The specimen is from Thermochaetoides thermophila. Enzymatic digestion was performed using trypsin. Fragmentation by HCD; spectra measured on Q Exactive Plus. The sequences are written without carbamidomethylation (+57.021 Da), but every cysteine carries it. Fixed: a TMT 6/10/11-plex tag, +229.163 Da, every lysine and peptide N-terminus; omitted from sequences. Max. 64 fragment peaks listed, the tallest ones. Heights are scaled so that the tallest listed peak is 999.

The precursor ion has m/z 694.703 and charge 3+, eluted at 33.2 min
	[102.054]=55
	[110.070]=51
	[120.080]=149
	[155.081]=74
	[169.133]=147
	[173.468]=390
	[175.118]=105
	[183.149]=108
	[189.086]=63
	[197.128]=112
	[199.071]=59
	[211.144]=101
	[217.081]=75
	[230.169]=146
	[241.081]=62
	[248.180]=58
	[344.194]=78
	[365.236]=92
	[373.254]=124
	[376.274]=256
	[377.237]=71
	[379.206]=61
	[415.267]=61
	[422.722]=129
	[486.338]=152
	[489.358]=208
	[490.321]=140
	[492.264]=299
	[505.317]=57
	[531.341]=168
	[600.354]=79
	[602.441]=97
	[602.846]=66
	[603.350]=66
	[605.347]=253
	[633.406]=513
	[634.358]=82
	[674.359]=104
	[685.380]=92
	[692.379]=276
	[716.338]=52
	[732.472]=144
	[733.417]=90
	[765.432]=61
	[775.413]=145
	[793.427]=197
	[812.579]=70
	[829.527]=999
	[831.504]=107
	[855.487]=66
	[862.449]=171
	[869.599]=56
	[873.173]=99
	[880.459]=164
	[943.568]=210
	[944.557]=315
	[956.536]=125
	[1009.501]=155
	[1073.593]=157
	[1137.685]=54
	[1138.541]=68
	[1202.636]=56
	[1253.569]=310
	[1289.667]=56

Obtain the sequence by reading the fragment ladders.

The precursor ion (m/z 694.703, charge 3+) has a neutral mass of 2081.087 Da.

y series from the C-terminal end, starting value H2O + H+ (19.018):
y1 175.118: +156.100 = R
y3 373.254: +198.136 = a gap consistent with V + V
y4 486.338: +113.084 = L/I
y5 633.406: +147.068 = F
y6 732.472: +99.066 = V
y7 829.527: +97.055 = P
y8 944.557: +115.030 = D
y9 1073.593: +129.036 = E
y10 1202.636: +129.043 = E
y11 1289.667: +87.031 = S
The last y ion falls 792.43 short of MH+, which corresponds to a stretch that the mass alone does not identify

The b series goes from the N-terminus, and its starting value is a proton (1.007):
b1 377.237: +376.230 = F with the terminal +229.16
b2 492.264: +115.027 = D
b3 605.347: +113.083 = L/I
b4 692.379: +87.032 = S
b5 793.427: +101.048 = T
b6 880.459: +87.032 = S
b7 1009.501: +129.042 = E
b8 1138.541: +129.040 = E
b9 1253.569: +115.028 = D

Together the steps give FDLSTSEEDPVFL<198.136>R, with each open stretch written as its mass. I and L are not distinguished.

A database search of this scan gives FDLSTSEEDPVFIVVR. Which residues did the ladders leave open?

- VV: calculated 198.137, observed 198.136
Total: 2081.088 Da calculated, 2081.087 Da from the precursor.

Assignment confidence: 0.99
Fragment annotation:
immonium E 102.054
immonium F 120.080
internal PV-CO 169.133
y1 175.118
internal ST 189.086
internal PV 197.128
internal SE-H2O 199.071
internal SE 217.081
whole tag 230.169
internal PVF 344.194
y3 373.254
b1 377.237
y7++ 415.267
y4 486.338
b2 492.264
b3 605.347
y5 633.406
b4 692.379
y6 732.472
a5 765.432
b5-H2O 775.413
b5 793.427
y7 829.527
b6-H2O 862.449
b6 880.459
y8 944.557
b7 1009.501
y9 1073.593
b8 1138.541
y10 1202.636
b9 1253.569
y11 1289.667